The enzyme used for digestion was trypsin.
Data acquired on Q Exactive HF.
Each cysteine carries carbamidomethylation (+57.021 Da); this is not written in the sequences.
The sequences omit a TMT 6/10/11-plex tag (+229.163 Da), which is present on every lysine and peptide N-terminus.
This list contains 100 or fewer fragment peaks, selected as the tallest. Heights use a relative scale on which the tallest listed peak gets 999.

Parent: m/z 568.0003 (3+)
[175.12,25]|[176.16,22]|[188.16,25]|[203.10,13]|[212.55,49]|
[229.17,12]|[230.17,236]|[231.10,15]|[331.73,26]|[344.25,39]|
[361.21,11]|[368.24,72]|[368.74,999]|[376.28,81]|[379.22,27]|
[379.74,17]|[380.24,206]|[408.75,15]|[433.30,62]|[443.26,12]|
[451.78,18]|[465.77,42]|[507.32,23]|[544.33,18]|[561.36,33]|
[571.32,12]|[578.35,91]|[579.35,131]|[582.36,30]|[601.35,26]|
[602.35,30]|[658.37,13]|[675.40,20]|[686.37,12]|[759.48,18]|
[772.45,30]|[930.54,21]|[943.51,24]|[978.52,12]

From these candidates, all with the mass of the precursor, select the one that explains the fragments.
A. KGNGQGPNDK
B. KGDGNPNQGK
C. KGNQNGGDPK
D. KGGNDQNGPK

Final answer: B, KGDGNPNQGK. Match counts for b and y ions: 1 for A, 12 for B, 1 for C and 4 for D.

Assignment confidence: 99%
Marked peaks:
230.17,cleaved tag
376.28,y1
380.24,b3^2+
408.75,b4^2+
433.30,y2
465.77,b5^2+
544.33,y3-NH3
561.36,y3
571.32,b7^2+
658.37,y4-NH3
675.40,y4
759.48,b3
772.45,y5
930.54,b5
943.51,y7